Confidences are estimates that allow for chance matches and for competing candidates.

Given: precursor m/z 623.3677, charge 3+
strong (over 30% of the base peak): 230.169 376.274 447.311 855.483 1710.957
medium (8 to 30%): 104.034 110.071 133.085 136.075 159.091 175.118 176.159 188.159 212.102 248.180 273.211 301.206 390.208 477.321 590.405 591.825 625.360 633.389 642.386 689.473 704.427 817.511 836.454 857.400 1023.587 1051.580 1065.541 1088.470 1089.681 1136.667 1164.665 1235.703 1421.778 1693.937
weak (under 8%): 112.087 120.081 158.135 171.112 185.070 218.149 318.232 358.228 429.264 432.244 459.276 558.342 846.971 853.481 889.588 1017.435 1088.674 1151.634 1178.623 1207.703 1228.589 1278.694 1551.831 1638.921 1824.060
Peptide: (tmt)-AQGRPNPTIAWAK(tmt)
Match confidence: 0.99
PTMs: a TMT 6/10/11-plex tag on the N-terminus and a TMT 6/10/11-plex tag on K13; Formula: C79[13C]8H140N22[15N]2O21; Monoisotopic mass: 1867.0834 Da; Error: -1.1 ppm; Matched intensity: 44%; Bond coverage: 9 of 12; Protein match: Cell adhesion molecule-related/down-regulated by oncogenes (V9GVF2); Precursor neutral mass: 1867.081 Da; Residues the ladder does not order: G3-R4, P5-N6, P7-T8
Peak labels:
m/z 376.274: y1
m/z 447.311: y2
m/z 633.389: y3
m/z 704.427: y4
m/z 817.511: y5
m/z 301.206: b1
m/z 429.264: b2
m/z 642.386: b4
m/z 853.481: b6
m/z 1051.580: b8
m/z 1164.665: b9
m/z 1235.703: b10
m/z 1421.778: b11
m/z 625.360: b4-NH3
m/z 836.454: b6-NH3
m/z 273.211: a1
m/z 1023.587: a8
m/z 1136.667: a9
m/z 1207.703: a10
m/z 112.087: imm(R-NH3)
m/z 159.091: imm(W)
m/z 230.169: intact tag

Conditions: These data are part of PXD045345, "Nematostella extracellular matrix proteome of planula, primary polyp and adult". The biological material was derived from Nematostella vectensis. Experimental condition: material: decellularized mesoglea (extracellular matrix). Digest: trypsin. MS used: Q Exactive.